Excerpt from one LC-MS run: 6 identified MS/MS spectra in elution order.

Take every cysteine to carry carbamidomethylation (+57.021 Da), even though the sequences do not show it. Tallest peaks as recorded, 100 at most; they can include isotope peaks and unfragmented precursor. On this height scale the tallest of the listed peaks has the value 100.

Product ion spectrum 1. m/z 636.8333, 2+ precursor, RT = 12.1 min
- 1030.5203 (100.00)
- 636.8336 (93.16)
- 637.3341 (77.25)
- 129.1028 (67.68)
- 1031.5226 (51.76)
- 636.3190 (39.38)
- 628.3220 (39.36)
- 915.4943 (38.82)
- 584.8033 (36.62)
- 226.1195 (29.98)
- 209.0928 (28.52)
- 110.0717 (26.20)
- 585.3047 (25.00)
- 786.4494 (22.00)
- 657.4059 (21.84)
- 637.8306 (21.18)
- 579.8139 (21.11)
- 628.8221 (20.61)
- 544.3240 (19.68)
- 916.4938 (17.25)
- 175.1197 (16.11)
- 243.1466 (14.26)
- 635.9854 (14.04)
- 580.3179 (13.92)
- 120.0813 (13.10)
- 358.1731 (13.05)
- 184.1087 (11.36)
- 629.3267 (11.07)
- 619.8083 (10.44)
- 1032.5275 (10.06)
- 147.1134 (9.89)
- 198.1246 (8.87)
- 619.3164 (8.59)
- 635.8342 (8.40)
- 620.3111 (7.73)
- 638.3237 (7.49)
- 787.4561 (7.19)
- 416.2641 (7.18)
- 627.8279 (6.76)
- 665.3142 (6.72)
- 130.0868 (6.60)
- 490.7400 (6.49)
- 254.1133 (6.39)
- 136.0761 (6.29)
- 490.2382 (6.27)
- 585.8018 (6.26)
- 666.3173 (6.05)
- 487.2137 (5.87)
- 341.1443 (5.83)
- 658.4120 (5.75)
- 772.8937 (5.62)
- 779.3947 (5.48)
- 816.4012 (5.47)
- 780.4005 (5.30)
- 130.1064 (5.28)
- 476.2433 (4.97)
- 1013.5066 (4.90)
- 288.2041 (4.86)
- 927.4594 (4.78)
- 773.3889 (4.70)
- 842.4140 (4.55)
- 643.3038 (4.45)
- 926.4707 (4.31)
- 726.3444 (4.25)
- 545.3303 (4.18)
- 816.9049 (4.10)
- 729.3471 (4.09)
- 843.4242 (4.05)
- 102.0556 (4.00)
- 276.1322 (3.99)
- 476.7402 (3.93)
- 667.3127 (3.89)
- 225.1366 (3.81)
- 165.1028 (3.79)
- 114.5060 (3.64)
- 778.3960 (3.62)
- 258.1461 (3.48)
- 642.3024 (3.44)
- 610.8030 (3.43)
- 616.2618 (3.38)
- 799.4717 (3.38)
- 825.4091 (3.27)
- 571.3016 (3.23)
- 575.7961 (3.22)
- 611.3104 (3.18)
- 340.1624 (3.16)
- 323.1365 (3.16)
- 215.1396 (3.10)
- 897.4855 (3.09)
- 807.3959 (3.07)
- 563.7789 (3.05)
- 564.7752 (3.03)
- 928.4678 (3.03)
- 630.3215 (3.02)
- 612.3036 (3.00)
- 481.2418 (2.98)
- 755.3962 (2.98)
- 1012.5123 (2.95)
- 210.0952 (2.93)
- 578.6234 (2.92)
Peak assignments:
m/z 102.0556: imm E
m/z 175.1197: y1
m/z 225.1366: b2-H2O
m/z 226.1195: b2-NH3
m/z 243.1466: b2
m/z 288.2041: y2
m/z 340.1624: b3-H2O
m/z 341.1443: b3-NH3
m/z 358.1731: b3
m/z 416.2641: y3
m/z 487.2137: b4
m/z 544.3240: y4
m/z 545.3303: y4 isotope
m/z 571.3016: y9-NH3++
m/z 579.8139: y9++
m/z 580.3179: y9++ isotope
m/z 616.2618: b5
m/z 627.8279: precursor-H2O++
m/z 628.3220: precursor-NH3++
m/z 628.8221: precursor-NH3++ isotope
m/z 629.3267: precursor-NH3++ 2nd isotope
m/z 636.8336: precursor++
m/z 637.3341: precursor++ isotope
m/z 637.8306: precursor++ 2nd isotope
m/z 657.4059: y5
m/z 658.4120: y5 isotope
m/z 729.3471: b6
m/z 786.4494: y6
m/z 787.4561: y6 isotope
m/z 897.4855: y7-H2O
m/z 915.4943: y7
m/z 916.4938: y7 isotope
m/z 1012.5123: y8-H2O
m/z 1013.5066: y8-NH3
m/z 1030.5203: y8
m/z 1031.5226: y8 isotope
m/z 1032.5275: y8 2nd isotope
Best match: NKDEEIQQLR
P(correct): 99%
Monoisotopic mass: 1271.6470 Da; Cleavages seen: 9 of 9; From protein: Unconventional myosin-XVIIIa (Myo18a, Q9JMH9)

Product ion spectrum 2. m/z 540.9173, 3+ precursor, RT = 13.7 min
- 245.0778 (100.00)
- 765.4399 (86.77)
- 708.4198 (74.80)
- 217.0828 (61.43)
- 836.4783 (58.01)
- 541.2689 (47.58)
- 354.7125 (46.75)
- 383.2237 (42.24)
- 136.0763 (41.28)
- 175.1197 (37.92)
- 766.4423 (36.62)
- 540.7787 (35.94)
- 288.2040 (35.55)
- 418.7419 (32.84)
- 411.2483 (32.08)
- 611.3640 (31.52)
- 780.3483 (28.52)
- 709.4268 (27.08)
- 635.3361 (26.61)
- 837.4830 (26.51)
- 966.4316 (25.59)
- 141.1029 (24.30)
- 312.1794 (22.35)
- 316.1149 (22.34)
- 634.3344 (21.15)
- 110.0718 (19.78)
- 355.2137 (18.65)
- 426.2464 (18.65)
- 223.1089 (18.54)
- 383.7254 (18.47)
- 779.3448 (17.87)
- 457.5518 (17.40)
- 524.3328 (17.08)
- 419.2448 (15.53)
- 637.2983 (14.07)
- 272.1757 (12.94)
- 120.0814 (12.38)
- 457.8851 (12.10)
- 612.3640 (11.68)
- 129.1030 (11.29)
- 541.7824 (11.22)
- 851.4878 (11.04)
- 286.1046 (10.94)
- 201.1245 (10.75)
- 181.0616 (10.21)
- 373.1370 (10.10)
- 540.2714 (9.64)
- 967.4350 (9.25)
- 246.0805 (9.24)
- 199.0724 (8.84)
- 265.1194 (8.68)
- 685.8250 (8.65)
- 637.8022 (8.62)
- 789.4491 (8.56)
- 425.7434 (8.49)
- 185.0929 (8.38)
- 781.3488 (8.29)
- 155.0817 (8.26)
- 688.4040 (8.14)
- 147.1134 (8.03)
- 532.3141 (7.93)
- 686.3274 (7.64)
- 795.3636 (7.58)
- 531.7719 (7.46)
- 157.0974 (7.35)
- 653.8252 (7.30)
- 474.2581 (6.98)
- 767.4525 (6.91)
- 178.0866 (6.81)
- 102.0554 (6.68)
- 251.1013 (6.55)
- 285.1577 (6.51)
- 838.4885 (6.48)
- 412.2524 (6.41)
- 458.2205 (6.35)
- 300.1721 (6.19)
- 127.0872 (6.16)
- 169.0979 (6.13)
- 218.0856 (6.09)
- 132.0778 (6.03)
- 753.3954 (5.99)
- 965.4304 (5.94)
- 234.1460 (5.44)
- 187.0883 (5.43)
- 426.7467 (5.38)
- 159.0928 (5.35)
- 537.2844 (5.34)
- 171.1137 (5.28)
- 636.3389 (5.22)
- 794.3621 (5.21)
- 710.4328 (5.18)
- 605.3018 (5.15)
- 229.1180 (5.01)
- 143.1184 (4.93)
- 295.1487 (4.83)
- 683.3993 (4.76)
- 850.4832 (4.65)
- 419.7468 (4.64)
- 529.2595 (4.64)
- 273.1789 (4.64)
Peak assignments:
m/z 102.0554: imm E
m/z 110.0718: imm H
m/z 136.0763: imm Y
m/z 175.1197: y1
m/z 223.1089: a2
m/z 251.1013: b2
m/z 288.2040: y2
m/z 457.5518: y12+++
m/z 457.8851: y12+++ isotope
m/z 458.2205: y12+++ 2nd isotope
m/z 529.2595: y9++
m/z 605.3018: y11-CH4SO++
m/z 637.2983: y11++
m/z 637.8022: y11++ isotope
m/z 653.8252: y12-CH4SO++
m/z 685.8250: y12++
m/z 686.3274: y12++ isotope
Best match: YSPSEAGLHEM(ox)DIR
P(correct): 90%
Monoisotopic mass: 1619.7250 Da; Cleavages seen: 5 of 13; From protein: Filamin-A (Flna, Q8BTM8)

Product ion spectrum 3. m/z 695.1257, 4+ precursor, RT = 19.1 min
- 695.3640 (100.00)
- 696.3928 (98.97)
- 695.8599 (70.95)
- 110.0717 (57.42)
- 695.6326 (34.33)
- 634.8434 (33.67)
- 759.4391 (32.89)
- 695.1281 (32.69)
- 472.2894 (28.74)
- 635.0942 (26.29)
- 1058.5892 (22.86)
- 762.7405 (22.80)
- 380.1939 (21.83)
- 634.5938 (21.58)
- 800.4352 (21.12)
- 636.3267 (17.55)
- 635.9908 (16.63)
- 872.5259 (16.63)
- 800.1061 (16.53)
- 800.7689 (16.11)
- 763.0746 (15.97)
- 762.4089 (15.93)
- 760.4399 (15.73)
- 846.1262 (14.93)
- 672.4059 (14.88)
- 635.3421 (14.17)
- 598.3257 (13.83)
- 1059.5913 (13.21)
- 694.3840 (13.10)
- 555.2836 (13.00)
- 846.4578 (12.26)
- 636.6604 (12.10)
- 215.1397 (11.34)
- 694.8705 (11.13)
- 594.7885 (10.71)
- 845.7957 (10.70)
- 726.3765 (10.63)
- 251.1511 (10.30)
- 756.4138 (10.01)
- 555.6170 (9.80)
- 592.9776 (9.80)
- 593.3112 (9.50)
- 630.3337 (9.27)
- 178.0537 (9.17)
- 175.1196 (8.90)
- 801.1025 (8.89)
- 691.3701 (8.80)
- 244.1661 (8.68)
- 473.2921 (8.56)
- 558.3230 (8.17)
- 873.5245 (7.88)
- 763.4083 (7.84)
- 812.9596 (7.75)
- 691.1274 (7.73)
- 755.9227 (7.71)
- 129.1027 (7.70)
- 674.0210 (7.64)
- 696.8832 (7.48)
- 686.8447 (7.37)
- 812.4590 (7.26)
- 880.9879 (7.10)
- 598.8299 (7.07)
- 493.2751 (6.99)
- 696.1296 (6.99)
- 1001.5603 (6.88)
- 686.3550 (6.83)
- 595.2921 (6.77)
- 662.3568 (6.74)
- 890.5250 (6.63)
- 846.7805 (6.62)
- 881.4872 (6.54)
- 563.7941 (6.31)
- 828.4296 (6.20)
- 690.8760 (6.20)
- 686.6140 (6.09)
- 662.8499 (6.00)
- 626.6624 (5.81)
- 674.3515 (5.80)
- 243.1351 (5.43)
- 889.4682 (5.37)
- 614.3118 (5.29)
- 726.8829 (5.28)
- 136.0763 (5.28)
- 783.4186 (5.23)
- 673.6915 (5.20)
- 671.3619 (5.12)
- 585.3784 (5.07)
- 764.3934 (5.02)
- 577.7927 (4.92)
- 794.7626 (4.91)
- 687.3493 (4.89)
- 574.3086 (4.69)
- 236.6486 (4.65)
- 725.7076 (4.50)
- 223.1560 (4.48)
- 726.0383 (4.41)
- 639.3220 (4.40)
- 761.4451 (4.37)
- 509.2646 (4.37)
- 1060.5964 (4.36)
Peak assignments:
m/z 110.0717: imm H
m/z 175.1196: y1
m/z 215.1397: a2
m/z 223.1560: int HL-CO
m/z 236.6486: y4++
m/z 243.1351: b2
m/z 251.1511: int HL
m/z 380.1939: b3
m/z 472.2894: y4
m/z 473.2921: y4 isotope
m/z 493.2751: b4
m/z 509.2646: b9++
m/z 577.7927: b10++
m/z 585.3784: y5
m/z 592.9776: b16+++
m/z 593.3112: b16+++ isotope
m/z 598.3257: y11++
m/z 598.8299: y11++ isotope
m/z 634.5938: y23++++
m/z 634.8434: y23++++ isotope
m/z 635.0942: y23++++ 2nd isotope
m/z 635.3421: y23++++ 3rd isotope
m/z 635.9908: b17+++
m/z 636.3267: b17+++ isotope
m/z 636.6604: b17+++ 2nd isotope
m/z 671.3619: y18+++
m/z 672.4059: y6
m/z 673.6915: b18+++
m/z 674.0210: b18+++ isotope
m/z 674.3515: b18+++ 2nd isotope
m/z 690.8760: precursor-NH3++++
m/z 691.1274: precursor-NH3++++ isotope
m/z 695.1281: precursor++++
m/z 696.8832: y13-NH3++
m/z 726.3765: b13-H2O++
m/z 726.8829: b13-H2O++ isotope
m/z 755.9227: y14++
m/z 759.4391: y7
m/z 760.4399: y7 isotope
m/z 761.4451: y7 2nd isotope
m/z 762.4089: y21+++
m/z 762.7405: y21+++ isotope
m/z 763.0746: y21+++ 2nd isotope
m/z 763.4083: y21+++ 3rd isotope
m/z 783.4186: b14-NH3++
m/z 800.1061: y22+++
m/z 800.4352: y22+++ isotope
m/z 800.7689: y22+++ 2nd isotope
m/z 801.1025: y22+++ 3rd isotope
m/z 812.4590: y15++
m/z 812.9596: y15++ isotope
m/z 845.7957: y23+++
m/z 846.1262: y23+++ isotope
m/z 846.4578: y23+++ 2nd isotope
m/z 872.5259: y8
m/z 873.5245: y8 isotope
m/z 880.9879: y16++
m/z 881.4872: y16++ isotope
m/z 1001.5603: y9
m/z 1058.5892: y10
m/z 1059.5913: y10 isotope
m/z 1060.5964: y10 2nd isotope
Best match: LEHLSVSHNHLTTLHGELSSLPSLR
P(correct): 99%
Monoisotopic mass: 2776.4620 Da; Cleavages seen: 16 of 24; From protein: Protein flightless-1 homolog (Flii, Q9JJ28)

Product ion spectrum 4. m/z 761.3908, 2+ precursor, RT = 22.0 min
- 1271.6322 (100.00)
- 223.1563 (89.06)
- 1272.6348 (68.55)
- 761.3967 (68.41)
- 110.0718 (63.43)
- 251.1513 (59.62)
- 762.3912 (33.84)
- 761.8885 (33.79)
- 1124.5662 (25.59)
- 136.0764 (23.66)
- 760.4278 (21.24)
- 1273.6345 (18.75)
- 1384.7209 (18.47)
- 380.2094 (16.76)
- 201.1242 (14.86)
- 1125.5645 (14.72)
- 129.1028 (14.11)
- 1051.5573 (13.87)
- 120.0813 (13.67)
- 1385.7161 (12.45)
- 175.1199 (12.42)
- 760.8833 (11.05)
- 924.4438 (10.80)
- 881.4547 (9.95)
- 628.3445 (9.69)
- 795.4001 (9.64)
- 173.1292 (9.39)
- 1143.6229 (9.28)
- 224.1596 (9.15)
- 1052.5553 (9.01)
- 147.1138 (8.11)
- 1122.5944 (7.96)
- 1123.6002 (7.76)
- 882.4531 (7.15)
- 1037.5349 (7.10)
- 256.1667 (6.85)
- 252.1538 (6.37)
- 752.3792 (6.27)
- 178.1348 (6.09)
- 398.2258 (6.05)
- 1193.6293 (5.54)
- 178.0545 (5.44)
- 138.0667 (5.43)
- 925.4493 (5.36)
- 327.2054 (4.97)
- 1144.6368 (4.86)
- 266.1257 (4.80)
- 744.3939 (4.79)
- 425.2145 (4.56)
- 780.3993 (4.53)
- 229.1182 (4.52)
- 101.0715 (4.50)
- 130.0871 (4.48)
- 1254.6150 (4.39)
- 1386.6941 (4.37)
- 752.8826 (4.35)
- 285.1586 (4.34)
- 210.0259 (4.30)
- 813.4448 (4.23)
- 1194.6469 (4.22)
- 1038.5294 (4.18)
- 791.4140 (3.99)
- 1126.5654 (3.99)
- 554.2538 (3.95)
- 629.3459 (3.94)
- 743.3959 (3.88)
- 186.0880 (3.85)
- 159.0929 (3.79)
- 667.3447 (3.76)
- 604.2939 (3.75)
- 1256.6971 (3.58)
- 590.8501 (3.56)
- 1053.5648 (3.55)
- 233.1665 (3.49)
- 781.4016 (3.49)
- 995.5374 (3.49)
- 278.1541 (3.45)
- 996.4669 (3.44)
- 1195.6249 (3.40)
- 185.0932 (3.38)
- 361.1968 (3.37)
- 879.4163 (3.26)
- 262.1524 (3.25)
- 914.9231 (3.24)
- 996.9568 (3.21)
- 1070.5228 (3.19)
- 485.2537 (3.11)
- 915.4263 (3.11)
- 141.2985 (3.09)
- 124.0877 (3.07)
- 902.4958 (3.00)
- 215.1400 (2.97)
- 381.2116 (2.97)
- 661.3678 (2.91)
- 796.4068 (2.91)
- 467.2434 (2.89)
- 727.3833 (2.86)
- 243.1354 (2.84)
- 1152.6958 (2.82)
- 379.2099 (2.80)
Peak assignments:
m/z 101.0715: imm Q
m/z 110.0718: imm H
m/z 120.0813: imm F
m/z 136.0764: imm Y
m/z 173.1292: int SL-CO
m/z 175.1199: y1
m/z 201.1242: int SL
m/z 215.1400: int LE-CO
m/z 223.1563: a2
m/z 224.1596: a2 isotope
m/z 243.1354: int LE
m/z 251.1513: b2
m/z 252.1538: b2 isotope
m/z 262.1524: y2
m/z 380.2094: b3-H2O
m/z 381.2116: b3-H2O isotope
m/z 398.2258: b3
m/z 425.2145: y3
m/z 467.2434: b4-H2O
m/z 485.2537: b4
m/z 554.2538: y4
m/z 667.3447: y5
m/z 727.3833: b6
m/z 752.3792: precursor-H2O++
m/z 752.8826: precursor-H2O++ isotope
m/z 761.3967: precursor++
m/z 795.4001: y6
m/z 796.4068: y6 isotope
m/z 924.4438: y7
m/z 925.4493: y7 isotope
m/z 1037.5349: y8
m/z 1038.5294: y8 isotope
m/z 1124.5662: y9
m/z 1125.5645: y9 isotope
m/z 1126.5654: y9 2nd isotope
m/z 1254.6150: y10-NH3
m/z 1271.6322: y10
m/z 1272.6348: y10 isotope
m/z 1273.6345: y10 2nd isotope
m/z 1384.7209: y11
m/z 1385.7161: y11 isotope
Best match: HIFSLEQLEYSR
P(correct): 99%
Monoisotopic mass: 1520.7623 Da; Cleavages seen: 11 of 11; From protein: Unconventional myosin-X (Myo10, F8VQB6)

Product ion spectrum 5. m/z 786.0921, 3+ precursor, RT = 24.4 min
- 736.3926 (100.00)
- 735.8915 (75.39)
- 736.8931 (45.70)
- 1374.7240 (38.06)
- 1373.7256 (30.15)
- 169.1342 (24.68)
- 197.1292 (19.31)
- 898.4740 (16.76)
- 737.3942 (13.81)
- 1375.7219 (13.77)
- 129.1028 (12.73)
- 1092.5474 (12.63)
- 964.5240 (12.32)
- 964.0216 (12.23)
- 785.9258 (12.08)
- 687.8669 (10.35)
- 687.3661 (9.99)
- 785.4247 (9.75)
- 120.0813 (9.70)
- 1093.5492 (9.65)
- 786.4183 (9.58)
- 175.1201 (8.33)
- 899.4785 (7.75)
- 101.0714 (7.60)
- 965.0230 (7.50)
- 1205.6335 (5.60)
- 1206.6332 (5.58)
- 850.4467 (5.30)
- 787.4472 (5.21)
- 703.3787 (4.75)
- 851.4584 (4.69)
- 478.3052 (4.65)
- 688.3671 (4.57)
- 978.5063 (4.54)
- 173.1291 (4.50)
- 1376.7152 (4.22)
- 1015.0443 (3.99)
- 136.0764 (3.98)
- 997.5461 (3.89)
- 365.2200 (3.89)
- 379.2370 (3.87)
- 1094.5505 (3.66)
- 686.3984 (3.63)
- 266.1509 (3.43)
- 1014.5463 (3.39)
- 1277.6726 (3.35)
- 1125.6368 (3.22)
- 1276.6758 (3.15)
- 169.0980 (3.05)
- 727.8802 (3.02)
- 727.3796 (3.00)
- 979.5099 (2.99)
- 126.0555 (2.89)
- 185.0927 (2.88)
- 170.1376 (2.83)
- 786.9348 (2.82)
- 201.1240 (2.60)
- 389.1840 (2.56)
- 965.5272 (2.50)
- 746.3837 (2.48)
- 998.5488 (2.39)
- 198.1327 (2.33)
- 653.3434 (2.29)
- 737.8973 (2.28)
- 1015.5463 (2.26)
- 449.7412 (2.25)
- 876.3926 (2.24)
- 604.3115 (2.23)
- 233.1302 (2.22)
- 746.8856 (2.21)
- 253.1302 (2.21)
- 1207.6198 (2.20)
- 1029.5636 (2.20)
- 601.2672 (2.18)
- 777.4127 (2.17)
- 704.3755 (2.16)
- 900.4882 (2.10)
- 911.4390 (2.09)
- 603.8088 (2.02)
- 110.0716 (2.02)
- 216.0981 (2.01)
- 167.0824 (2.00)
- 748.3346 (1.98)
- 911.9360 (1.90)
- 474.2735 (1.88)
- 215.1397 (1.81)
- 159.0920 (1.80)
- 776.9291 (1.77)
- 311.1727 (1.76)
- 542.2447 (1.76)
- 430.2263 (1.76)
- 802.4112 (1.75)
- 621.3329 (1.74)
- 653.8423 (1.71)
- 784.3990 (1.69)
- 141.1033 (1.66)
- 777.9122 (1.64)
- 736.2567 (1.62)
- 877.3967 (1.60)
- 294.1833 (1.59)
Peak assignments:
m/z 101.0714: imm Q
m/z 120.0813: imm F
m/z 173.1291: a2
m/z 175.1201: y1
m/z 201.1240: b2
m/z 311.1727: b3-H2O
m/z 430.2263: b4
m/z 449.7412: y9++
m/z 686.3984: y7
m/z 784.3990: y8-NH3
m/z 898.4740: y9
m/z 899.4785: y9 isotope
m/z 900.4882: y9 2nd isotope
m/z 964.0216: y18++
m/z 964.5240: y18++ isotope
m/z 965.0230: y18++ 2nd isotope
m/z 965.5272: y18++ 3rd isotope
m/z 997.5461: y10
m/z 998.5488: y10 isotope
m/z 1014.5463: y19++
m/z 1015.0443: y19++ isotope
m/z 1015.5463: y19++ 2nd isotope
m/z 1125.6368: y11
Best match: LSQTPESLDFLKVPDQGVAGVR
P(correct): 90%
Monoisotopic mass: 2355.2434 Da; Cleavages seen: 8 of 21; From protein: Unconventional myosin-Ie (Myo1e, E9Q634)

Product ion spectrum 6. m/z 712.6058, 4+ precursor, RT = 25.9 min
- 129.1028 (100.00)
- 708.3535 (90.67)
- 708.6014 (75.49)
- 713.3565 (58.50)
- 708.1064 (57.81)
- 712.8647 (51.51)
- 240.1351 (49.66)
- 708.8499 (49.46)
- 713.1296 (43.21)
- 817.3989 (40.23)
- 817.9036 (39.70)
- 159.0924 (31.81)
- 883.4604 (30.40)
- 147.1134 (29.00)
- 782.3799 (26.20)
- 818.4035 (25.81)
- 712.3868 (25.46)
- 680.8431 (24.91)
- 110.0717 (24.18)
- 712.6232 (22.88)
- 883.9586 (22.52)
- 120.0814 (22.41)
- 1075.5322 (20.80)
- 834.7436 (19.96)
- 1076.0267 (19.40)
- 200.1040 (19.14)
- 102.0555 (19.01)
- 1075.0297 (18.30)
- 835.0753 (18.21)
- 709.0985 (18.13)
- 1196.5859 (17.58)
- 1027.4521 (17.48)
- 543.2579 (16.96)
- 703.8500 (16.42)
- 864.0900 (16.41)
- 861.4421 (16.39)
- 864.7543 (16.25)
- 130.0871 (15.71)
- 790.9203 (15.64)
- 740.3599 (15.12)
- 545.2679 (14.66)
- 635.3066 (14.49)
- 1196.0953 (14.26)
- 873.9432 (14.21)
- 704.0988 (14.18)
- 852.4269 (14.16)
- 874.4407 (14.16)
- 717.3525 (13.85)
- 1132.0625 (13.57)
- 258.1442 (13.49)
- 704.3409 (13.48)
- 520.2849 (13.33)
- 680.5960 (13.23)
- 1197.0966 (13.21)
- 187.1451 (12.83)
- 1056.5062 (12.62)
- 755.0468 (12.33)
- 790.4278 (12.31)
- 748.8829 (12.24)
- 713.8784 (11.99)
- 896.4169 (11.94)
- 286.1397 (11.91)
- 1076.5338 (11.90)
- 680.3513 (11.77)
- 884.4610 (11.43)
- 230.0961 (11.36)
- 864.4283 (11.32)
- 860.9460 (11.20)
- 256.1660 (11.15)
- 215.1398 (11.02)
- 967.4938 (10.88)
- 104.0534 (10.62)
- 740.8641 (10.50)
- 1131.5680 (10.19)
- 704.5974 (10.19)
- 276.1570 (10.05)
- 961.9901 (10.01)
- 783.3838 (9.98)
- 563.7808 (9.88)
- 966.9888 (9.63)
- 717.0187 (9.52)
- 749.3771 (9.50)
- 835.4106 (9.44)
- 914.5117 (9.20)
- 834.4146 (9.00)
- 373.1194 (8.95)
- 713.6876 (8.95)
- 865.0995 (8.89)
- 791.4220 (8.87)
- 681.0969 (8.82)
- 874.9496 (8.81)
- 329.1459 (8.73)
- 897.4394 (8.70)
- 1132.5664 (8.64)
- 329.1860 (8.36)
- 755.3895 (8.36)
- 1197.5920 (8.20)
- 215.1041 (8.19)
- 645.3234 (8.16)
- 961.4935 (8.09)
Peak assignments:
m/z 102.0555: a1
m/z 104.0534: imm M
m/z 110.0717: imm H
m/z 120.0814: imm F
m/z 129.1028: y1-H2O
m/z 130.0871: y1-NH3
m/z 147.1134: y1
m/z 159.0924: imm W
m/z 200.1040: int AQ
m/z 240.1351: b2-H2O
m/z 258.1442: b2
m/z 276.1570: y2
m/z 329.1459: int AQE
m/z 329.1860: b3
m/z 520.2849: y4
m/z 545.2679: y13+++
m/z 563.7808: y9++
m/z 635.3066: y5
m/z 708.1064: precursor-H2O++++
m/z 708.3535: precursor-NH3++++
m/z 708.6014: precursor-NH3++++ isotope
m/z 708.8499: precursor-NH3++++ 2nd isotope
m/z 709.0985: precursor-NH3++++ 3rd isotope
m/z 717.0187: y17+++
m/z 717.3525: y17+++ isotope
m/z 740.3599: b12++
m/z 740.8641: b12++ isotope
m/z 748.8829: y12++
m/z 782.3799: y6
m/z 783.3838: y6 isotope
m/z 817.3989: y13++
m/z 817.9036: y13++ isotope
m/z 818.4035: y13++ 2nd isotope
m/z 852.4269: b14-H2O++
m/z 861.4421: b14++
m/z 864.0900: y21+++
m/z 864.4283: y21+++ isotope
m/z 873.9432: y14++
m/z 874.4407: y14++ isotope
m/z 874.9496: y14++ 2nd isotope
m/z 896.4169: b15-NH3++
m/z 897.4394: b8-H2O
m/z 966.9888: y15++
m/z 967.4938: y15++ isotope
m/z 1075.0297: y17++
m/z 1075.5322: y17++ isotope
m/z 1076.0267: y17++ 2nd isotope
m/z 1076.5338: y17++ 3rd isotope
m/z 1131.5680: y18++
m/z 1132.0625: y18++ isotope
m/z 1132.5664: y18++ 2nd isotope
m/z 1196.0953: y19++
Best match: EKAQELSEWIHQLESEKFDLMEK
P(correct): 99%
Monoisotopic mass: 2846.3797 Da; Cleavages seen: 16 of 22; From protein: Troponin T, slow skeletal muscle (Tnnt1, O88346)

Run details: Biological source: Mus musculus. Conditions of this sample: strain: C2C12; material: cells; treatment: lactate; dose: 50 mM; extract: anti-lactyl-lysine immunoprecipitation. Peptides were generated by digestion with trypsin. Fragmentation: HCD; instrument: Orbitrap Exploris 480.